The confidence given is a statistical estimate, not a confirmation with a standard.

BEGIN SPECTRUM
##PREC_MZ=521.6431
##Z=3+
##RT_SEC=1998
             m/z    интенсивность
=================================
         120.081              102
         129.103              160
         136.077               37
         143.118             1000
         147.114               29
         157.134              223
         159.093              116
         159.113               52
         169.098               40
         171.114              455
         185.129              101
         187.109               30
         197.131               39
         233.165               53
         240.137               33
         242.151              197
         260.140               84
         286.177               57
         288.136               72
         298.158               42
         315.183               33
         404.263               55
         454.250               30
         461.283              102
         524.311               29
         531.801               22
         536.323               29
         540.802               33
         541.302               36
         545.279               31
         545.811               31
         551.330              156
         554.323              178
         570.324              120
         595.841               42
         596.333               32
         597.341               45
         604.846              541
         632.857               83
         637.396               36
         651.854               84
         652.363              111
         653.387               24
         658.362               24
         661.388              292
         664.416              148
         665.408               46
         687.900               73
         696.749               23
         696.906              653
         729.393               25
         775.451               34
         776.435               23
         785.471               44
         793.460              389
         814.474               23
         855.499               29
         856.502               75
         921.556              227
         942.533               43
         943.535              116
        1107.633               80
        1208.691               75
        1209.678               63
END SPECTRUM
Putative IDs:
1. GLAITWKELFTRK - 99%
Matched intensity: 79%
Backbone bonds with an ion: 10 of 12
Observed mass: 1561.907 Da
Residues whose order the peaks leave open: G1-L2, T11-R12
Peaks accounted for:
120.081: immonium F
129.103: y1-H2O
143.118: a2
147.114: y1
157.134: internal-LA-CO
159.093: immonium W
171.114: b2
185.129: internal-LA
242.151: b3
260.140: internal-TW-CO
286.177: internal-AIT
288.136: internal-TW
315.183: internal-WK
404.263: y3
461.283: y7++
545.811: y8-NH3++
551.330: y4
554.323: y8++
595.841: y9-H2O++
596.333: y9-NH3++
604.846: y9++
661.388: y10++
664.416: y5
687.900: y11-H2O++
696.906: y11++
775.451: y6-H2O
776.435: y6-NH3
793.460: y6
921.556: y7
1107.633: y8
1208.691: y9

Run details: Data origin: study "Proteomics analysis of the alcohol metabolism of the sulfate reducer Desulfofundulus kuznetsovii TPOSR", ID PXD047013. Origin (species): Desulfofundulus sp. TPOSR. The sample: strain: TPOSR (DSM 110707); genome: GCF_011393055.1; material: cells; treatment: lactate (20 mM) as electron donor; time: mid-exponential phase. Enzyme used for proteolysis: trypsin. Fragmentation was carried out by HCD, with Orbitrap Exploris 480 as the instrument.